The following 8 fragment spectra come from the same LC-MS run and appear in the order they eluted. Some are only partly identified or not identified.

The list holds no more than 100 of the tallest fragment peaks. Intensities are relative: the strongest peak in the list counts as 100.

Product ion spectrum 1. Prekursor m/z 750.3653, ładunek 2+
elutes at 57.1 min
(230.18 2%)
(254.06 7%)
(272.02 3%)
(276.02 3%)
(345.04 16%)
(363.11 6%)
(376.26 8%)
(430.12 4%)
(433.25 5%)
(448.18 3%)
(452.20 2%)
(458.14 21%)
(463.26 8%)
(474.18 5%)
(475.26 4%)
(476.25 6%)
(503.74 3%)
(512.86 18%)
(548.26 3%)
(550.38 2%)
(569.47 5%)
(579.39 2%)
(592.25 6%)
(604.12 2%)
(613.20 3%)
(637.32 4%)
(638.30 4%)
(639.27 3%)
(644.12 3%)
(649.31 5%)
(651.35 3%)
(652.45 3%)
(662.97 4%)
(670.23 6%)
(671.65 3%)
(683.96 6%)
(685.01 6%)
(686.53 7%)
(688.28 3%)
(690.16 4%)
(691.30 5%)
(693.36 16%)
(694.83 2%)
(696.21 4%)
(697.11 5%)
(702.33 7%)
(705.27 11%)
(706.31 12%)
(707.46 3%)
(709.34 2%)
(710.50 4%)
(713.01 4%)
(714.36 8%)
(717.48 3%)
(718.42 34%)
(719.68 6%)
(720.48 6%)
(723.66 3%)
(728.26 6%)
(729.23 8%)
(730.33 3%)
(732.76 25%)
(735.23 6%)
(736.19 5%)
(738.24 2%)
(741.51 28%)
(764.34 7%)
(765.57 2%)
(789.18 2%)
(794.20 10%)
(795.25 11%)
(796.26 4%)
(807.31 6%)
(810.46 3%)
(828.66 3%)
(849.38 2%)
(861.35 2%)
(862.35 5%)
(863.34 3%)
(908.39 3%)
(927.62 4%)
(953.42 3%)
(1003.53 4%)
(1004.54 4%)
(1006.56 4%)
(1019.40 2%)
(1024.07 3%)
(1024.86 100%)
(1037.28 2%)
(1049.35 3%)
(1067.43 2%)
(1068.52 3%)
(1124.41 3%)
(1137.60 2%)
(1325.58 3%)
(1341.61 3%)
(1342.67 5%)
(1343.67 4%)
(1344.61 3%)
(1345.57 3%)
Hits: {"DC(cam)SLPYATESK(tmt)": 0.99}
PTMs: carbamidomethylation on C2 and a TMT 6/10/11-plex tag on K11; Theoretical neutral mass: 1498.7177 Da; Mass error: -1.1 ppm; Explained intensity: 26%; Bonds covered: 8 of 10; Neutral mass: 1498.716 Da
Fragment matches: 276.02 [b2+], 345.04 [b3-H2O+], 363.11 [b3+], 376.26 [y1+], 448.18 [a4+], 458.14 [b4-H2O+], 463.26 [y2+], 476.25 [b4+], 512.86 [y7++], 592.25 [y3+], 693.36 [y4+], 741.51 [prec-H2O++], 764.34 [y5+], 807.31 [b7+], 908.39 [b8+], 1006.56 [y7-H2O+], 1019.40 [b9-H2O+], 1124.41 [b10+], 1137.60 [y8+]

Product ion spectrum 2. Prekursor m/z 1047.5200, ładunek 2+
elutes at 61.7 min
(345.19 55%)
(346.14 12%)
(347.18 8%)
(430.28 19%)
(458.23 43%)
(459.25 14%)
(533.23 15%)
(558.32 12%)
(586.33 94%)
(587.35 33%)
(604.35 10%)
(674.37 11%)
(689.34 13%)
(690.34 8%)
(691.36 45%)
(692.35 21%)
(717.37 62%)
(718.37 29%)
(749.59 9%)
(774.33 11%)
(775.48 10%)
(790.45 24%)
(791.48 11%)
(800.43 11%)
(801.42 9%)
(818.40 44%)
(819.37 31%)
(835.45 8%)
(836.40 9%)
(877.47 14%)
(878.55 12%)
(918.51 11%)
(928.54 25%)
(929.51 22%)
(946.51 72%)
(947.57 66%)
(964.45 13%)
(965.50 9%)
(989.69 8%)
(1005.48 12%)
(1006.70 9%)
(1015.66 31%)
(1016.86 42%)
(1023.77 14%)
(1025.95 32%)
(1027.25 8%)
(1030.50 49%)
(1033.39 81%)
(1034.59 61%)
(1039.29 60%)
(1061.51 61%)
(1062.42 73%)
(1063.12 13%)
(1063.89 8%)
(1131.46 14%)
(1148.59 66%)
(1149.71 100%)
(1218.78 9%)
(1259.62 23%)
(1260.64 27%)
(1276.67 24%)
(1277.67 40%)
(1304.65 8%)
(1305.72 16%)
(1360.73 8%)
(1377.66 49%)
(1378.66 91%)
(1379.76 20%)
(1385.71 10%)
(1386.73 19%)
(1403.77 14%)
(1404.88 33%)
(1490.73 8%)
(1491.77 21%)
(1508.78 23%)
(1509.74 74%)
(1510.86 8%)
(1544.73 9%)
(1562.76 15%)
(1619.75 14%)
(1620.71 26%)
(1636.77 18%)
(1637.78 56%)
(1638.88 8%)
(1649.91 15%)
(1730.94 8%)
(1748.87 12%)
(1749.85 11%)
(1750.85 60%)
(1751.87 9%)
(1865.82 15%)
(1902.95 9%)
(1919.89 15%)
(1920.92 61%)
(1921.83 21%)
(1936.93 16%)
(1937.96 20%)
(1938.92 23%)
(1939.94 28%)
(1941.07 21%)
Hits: {"(tmt)-DIQMTQSPSSVSASVGDR": 0.99}
PTMs: a TMT 6/10/11-plex tag on the N-terminus; Theoretical neutral mass: 2093.0262 Da; Mass error: -0.4 ppm; Explained intensity: 47%; Bonds covered: 15 of 17; Neutral mass: 2093.025 Da; Peptide ends: one end was not made by the enzyme
Fragment matches: 345.19 [b1+], 347.18 [y3+], 430.28 [a2+], 458.23 [b2+], 459.25 [b2+ M+1], 533.23 [y5+], 558.32 [a3+], 586.33 [b3+], 587.35 [b3+ M+1], 604.35 [y6+], 674.37 [y7-NH3+], 689.34 [a4+ or y14++], 691.36 [y7+], 692.35 [y7+ M+1], 717.37 [b4+], 718.37 [b4+ M+1], 790.45 [y8+ or a5+], 800.43 [b5-H2O+], 818.40 [b5+], 877.47 [y9+], 918.51 [a6+], 928.54 [b6-H2O+], 946.51 [b6+], 964.45 [y10+], 965.50 [y10+ M+1], 1005.48 [a7+], 1033.39 [b7+], 1034.59 [b7+ M+1], 1061.51 [y11+], 1148.59 [y12+], 1259.62 [y13-NH3+], 1276.67 [y13+], 1304.65 [b10+], 1377.66 [y14+], 1385.71 [b11-H2O+], 1386.73 [b11-NH3+], 1403.77 [b11+], 1490.73 [b12+], 1508.78 [y15+], 1544.73 [b13-NH3+], 1619.75 [y16-NH3+], 1636.77 [y16+], 1730.94 [b15-NH3+], 1749.85 [y17+], 1902.95 [b17-NH3+], 1919.89 [b17+]

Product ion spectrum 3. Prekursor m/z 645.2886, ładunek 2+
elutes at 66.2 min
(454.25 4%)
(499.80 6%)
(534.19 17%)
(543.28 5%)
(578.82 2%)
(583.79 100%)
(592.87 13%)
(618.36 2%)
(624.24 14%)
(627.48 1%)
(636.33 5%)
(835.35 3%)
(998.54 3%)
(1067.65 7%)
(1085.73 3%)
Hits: {"(tmt)-DLC(cam)GC(cam)YSVS": 0.90}
PTMs: a TMT 6/10/11-plex tag on the N-terminus, carbamidomethylation on C3 and carbamidomethylation on C5; Theoretical neutral mass: 1288.5631 Da; Mass error: -0.3 ppm; Explained intensity: 12%; Bonds covered: 4 of 8; Neutral mass: 1288.563 Da; Peptide ends: one end was not made by the enzyme
Fragment matches: 618.36 [b3+], 636.33 [prec-H2O++], 835.35 [b5+], 998.54 [b6+], 1067.65 [b7-H2O+], 1085.73 [b7+]

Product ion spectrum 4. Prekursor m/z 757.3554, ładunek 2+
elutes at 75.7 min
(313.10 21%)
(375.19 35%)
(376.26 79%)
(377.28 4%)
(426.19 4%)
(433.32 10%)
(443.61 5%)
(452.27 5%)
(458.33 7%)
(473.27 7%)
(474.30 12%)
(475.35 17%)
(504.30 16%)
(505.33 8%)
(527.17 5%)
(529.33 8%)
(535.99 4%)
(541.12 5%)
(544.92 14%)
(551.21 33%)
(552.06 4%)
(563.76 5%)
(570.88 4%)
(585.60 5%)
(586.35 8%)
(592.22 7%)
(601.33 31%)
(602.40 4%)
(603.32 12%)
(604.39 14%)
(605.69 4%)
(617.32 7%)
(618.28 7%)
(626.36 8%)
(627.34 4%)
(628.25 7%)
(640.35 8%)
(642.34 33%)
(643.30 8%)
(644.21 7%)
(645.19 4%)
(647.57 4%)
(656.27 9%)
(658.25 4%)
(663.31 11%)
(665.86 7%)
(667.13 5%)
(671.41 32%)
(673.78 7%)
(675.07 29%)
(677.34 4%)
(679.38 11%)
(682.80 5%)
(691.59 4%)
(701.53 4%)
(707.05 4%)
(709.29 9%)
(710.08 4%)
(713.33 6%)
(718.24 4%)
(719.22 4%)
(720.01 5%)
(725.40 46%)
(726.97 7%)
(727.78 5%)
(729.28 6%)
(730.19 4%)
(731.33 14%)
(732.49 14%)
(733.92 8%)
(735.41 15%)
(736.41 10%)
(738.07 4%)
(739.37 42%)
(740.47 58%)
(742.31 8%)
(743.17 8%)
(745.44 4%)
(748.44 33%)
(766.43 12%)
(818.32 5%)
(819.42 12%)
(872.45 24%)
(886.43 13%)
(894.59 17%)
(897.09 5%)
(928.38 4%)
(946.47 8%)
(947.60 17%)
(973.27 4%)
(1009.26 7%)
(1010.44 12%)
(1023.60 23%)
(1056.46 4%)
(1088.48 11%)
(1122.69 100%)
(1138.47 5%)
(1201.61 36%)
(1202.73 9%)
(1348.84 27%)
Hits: {"(tmt)-EVQGNESDLFM(ox)": 0.99}
PTMs: a TMT 6/10/11-plex tag on the N-terminus and oxidation on M11; Theoretical neutral mass: 1512.6969 Da; Mass error: -0.4 ppm; Explained intensity: 19%; Bonds covered: 7 of 10; Neutral mass: 1512.696 Da; Peptide ends: one end was not made by the enzyme
Fragment matches: 313.10 [y2+], 426.19 [y3+], 458.33 [b2+], 541.12 [y4+], 586.35 [b3+], 626.36 [b4-NH3+], 627.34 [b4-NH3+ M+1], 628.25 [y5+], 739.37 [b5-H2O+], 748.44 [prec-H2O++], 886.43 [b6+], 928.38 [y8+], 1056.46 [y9+], 1088.48 [b8+], 1138.47 [y10-NH3+], 1201.61 [b9+], 1202.73 [b9+ M+1], 1348.84 [b10+]

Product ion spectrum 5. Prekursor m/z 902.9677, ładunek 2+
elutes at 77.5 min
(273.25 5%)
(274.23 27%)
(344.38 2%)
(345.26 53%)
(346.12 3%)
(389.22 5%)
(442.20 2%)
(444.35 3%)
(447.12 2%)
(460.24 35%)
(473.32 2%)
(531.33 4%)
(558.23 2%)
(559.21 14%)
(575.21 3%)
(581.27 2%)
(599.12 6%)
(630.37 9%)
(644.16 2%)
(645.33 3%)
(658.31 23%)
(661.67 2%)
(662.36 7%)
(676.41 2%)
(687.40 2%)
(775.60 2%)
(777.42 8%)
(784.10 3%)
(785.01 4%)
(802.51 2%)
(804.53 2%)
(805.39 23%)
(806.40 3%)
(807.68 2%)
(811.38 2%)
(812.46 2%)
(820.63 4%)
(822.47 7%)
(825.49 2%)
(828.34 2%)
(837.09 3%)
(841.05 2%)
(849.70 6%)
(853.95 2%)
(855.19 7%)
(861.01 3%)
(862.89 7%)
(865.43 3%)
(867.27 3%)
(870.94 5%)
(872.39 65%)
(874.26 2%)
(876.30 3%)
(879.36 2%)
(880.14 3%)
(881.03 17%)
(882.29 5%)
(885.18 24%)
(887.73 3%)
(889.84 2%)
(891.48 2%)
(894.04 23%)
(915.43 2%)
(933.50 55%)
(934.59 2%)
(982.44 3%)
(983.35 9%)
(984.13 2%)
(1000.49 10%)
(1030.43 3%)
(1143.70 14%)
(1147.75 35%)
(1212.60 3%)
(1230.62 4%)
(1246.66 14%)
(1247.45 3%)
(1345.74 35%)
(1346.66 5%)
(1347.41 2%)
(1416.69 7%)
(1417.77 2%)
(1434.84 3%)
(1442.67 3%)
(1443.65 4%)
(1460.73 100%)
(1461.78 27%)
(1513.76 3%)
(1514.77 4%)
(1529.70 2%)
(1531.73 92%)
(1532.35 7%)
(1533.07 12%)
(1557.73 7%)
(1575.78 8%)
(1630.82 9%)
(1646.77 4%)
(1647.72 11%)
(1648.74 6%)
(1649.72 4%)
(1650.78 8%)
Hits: {"(tmt)-N(deam)DVVFQPISGEDVR": 0.99}
PTMs: a TMT 6/10/11-plex tag on the N-terminus and deamidation on N1; Theoretical neutral mass: 1803.9206 Da; Mass error: +0.1 ppm; Explained intensity: 74%; Bonds covered: 12 of 13; Neutral mass: 1803.921 Da
Fragment matches: 274.23 [y2+], 345.26 [b1+], 389.22 [y3+], 442.20 [b2-H2O+], 460.24 [b2+], 531.33 [a3+], 558.23 [y5-NH3+], 559.21 [b3+], 575.21 [y5+], 630.37 [a4+], 645.33 [y6-NH3+], 658.31 [b4+], 662.36 [y6+], 777.42 [a5+], 805.39 [b5+], 806.40 [b5+ M+1], 872.39 [y8+], 894.04 [prec-H2O++], 915.43 [b6-H2O+], 933.50 [b6+], 934.59 [b6+ M+1], 982.44 [y9-H2O+], 1000.49 [y9+], 1030.43 [b7+], 1143.70 [b8+], 1147.75 [y10+], 1212.60 [b9-H2O+], 1230.62 [b9+], 1246.66 [y11+], 1345.74 [y12+], 1346.66 [y12+ M+1], 1416.69 [b11+], 1417.77 [b11+ M+1], 1442.67 [y13-H2O+], 1443.65 [y13-NH3+], 1460.73 [y13+], 1461.78 [y13+ M+1], 1513.76 [b12-H2O+], 1514.77 [b12-NH3+], 1531.73 [b12+], 1630.82 [b13+]

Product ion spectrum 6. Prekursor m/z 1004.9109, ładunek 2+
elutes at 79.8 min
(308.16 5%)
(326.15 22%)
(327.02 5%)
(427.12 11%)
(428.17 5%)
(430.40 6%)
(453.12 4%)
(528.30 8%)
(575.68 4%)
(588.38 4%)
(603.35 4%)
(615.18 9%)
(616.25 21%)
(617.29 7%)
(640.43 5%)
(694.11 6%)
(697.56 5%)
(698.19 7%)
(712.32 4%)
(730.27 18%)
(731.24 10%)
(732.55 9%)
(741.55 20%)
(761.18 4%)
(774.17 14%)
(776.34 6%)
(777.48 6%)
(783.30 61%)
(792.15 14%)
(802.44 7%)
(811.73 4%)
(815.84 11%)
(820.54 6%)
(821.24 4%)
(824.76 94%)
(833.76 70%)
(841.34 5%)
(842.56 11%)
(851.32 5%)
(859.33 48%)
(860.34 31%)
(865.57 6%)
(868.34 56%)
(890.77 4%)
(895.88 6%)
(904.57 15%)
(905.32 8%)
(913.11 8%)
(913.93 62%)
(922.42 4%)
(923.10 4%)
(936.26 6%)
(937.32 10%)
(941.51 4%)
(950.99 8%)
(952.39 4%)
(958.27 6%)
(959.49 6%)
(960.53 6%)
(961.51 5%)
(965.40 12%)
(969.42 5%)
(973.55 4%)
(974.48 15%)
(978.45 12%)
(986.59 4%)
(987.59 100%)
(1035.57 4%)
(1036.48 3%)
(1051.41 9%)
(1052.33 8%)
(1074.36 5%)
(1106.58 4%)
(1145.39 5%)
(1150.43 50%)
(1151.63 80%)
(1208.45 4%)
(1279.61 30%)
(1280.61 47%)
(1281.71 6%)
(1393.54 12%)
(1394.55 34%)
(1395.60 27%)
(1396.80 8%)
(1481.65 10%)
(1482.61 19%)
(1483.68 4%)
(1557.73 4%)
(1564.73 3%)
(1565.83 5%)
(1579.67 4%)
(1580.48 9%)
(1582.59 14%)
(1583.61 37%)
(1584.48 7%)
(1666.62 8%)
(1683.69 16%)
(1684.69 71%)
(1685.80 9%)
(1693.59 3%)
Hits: {"(tmt)-SLGEC(cam)C(cam)DVEDSTTC(cam)F": 0.99}
PTMs: a TMT 6/10/11-plex tag on the N-terminus, carbamidomethylation on C5, carbamidomethylation on C6 and carbamidomethylation on C14; Theoretical neutral mass: 2007.8063 Da; Mass error: +0.5 ppm; Explained intensity: 28%; Bonds covered: 11 of 14; Neutral mass: 2007.807 Da; Peptide ends: one end was not made by the enzyme
Fragment matches: 308.16 [y2-H2O+], 326.15 [y2+], 427.12 [y3+], 430.40 [b2+], 528.30 [y4+], 588.38 [a4+], 615.18 [y5+], 616.25 [b4+], 617.29 [b4+ M+1], 712.32 [y6-H2O+], 730.27 [y6+], 731.24 [y6+ M+1], 776.34 [b5+], 841.34 [y7-H2O+], 859.33 [y7+], 860.34 [y7+ M+1], 936.26 [b6+], 1051.41 [b7+], 1150.43 [b8+], 1279.61 [b9+], 1393.54 [y11+], 1394.55 [b10+], 1395.60 [b10+ M+1], 1481.65 [b11+], 1564.73 [b12-H2O+], 1579.67 [y13+], 1582.59 [b12+], 1683.69 [b13+]

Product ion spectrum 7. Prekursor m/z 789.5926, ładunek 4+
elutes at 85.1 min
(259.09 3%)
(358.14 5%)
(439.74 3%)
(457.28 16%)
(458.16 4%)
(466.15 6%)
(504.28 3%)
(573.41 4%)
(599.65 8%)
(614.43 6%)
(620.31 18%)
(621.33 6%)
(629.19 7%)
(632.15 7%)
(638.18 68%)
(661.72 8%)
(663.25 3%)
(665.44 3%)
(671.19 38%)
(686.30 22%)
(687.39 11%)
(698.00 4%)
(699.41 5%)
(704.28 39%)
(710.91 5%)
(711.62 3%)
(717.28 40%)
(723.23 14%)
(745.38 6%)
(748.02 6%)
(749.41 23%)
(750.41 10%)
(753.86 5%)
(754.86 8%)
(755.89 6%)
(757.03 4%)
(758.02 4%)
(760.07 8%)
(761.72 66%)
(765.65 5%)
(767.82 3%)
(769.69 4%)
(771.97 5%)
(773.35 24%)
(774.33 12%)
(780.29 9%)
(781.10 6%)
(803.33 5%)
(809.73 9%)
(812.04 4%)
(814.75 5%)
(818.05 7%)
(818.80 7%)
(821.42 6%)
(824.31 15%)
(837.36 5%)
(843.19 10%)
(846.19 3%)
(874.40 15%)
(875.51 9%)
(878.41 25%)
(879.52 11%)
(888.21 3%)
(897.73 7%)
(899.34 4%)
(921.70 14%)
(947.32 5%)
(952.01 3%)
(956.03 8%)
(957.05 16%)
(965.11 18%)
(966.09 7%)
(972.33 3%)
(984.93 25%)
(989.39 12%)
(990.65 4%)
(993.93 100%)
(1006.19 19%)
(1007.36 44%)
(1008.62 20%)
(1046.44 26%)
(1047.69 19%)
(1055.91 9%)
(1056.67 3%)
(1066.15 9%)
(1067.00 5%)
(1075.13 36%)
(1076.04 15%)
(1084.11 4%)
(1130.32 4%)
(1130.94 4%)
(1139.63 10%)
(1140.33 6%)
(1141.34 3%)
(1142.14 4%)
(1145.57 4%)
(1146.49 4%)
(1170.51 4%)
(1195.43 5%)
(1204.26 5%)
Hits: no peptide assigned
Neutral mass: 3154.341 Da

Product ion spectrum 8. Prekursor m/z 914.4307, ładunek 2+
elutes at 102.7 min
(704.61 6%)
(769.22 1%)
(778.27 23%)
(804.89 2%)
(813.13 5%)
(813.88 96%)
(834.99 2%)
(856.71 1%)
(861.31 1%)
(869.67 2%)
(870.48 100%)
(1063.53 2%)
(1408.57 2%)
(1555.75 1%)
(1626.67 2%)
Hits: {"(tmt)-VYDYYETDEFAIA": 0.60}
Neutral mass: 1826.847 Da
Fragment matches: -

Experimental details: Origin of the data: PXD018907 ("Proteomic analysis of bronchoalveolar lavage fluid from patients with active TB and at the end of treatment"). Sample: Homo sapiens. Conditions of this sample: material: bronchoalveolar lavage fluid supernatant; mixed groups: active TB pretreatment and end of treatment in one TMT set; extract: albumin and IgG depleted, C18 StageTip fractionated peptides; fraction: fraction 2. Cleaved with trypsin. The instrument in this experiment was Orbitrap Fusion Lumos; ions were fragmented by CID. Low-resolution MS/MS; allow 0.5 m/z on fragment masses.